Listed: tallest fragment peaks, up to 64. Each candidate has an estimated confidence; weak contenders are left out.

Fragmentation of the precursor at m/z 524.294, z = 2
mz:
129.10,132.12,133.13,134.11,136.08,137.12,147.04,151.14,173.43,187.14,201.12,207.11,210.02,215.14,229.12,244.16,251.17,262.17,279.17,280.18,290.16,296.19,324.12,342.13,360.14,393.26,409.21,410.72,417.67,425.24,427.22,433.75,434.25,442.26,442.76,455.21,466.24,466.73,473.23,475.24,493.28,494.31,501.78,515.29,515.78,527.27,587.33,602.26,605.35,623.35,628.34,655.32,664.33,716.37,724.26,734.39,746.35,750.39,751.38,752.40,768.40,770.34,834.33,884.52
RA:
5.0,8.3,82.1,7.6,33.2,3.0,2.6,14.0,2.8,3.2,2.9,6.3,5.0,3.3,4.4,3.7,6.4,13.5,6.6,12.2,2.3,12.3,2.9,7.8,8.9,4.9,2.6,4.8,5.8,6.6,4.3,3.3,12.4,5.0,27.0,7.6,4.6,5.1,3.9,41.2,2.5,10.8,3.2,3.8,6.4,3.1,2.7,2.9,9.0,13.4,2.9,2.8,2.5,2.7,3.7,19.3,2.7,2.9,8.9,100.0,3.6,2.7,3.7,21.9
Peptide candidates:
#1 YK[+4.0251]EETIEK[+4.0251] - 0.99
Modifications: a SILAC label on K2 and a SILAC label on K8
Intensity explained: 73%
Backbone bonds with an ion: 7 of 7
Taxon: Homo sapiens
Residues the ladder does not order: none
Interpreted peaks: {"133.13": "y1-H2O", "134.11": "y1-NH3", "136.08": "immonium Y", "151.14": "y1", "187.14": "internal TI-CO", "215.14": "internal TI", "262.17": "y2-H2O", "279.17": "b2-NH3", "280.18": "y2", "296.19": "b2", "342.13": "internal EET-H2O", "360.14": "internal EET", "393.26": "y3", "425.24": "b3", "433.75": "y7-H2O++", "434.25": "y7-NH3++", "442.76": "y7++", "473.23": "internal EETI", "494.31": "y4", "515.29": "precursor-H2O++", "515.78": "precursor-NH3++", "605.35": "y5-H2O", "623.35": "y5", "655.32": "b5", "734.39": "y6-H2O", "750.39": "b6-H2O", "751.38": "b6-NH3", "752.40": "y6", "768.40": "b6", "884.52": "y7"}

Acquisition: The sample comes from Homo sapiens. Conditions of this sample: strain: HEK293T; material: cells; extract: FLAG pull-down of PP7-tagged RNA. Proteins were proteolysed with trypsin. Precursors were fragmented using HCD; instrument: Orbitrap Fusion.